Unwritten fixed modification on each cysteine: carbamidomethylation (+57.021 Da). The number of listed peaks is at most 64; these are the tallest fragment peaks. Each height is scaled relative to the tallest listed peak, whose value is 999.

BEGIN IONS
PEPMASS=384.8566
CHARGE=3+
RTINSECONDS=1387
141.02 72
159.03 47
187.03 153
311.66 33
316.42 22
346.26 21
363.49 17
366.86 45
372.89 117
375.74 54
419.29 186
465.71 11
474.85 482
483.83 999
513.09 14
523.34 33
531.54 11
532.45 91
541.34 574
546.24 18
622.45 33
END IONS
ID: ADESKFEQAK - 0.99
Elemental formula: C49H77N13O19
Intensity explained: 89%
Bonds covered: 6 of 9
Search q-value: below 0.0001
From protein: UPF0337 protein SAV0840 (SAV0840, Q99VG5)
Residues: 2-11
Protein's organism: Staphylococcus aureus
Measured neutral mass: 1151.548 Da
Residues the ladder does not order: F6-E7, Q8-K10
Annotated peaks: b2 (187.03), y5²⁺ (311.66), b3 (316.42), y3 (346.26), y6-H2O²⁺ (366.86), y6²⁺ (375.74), y7²⁺ (419.29), y8-H2O²⁺ (474.85), y8²⁺ (483.83), y9-H2O²⁺ (532.45), y9²⁺ (541.34), y5 (622.45)

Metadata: The sample material stems from Staphylococcus aureus subsp. aureus str. Newman. The sample was digested using trypsin. The technique used to fragment the peptides was CID. Fragment m/z values are accurate only to about 0.5.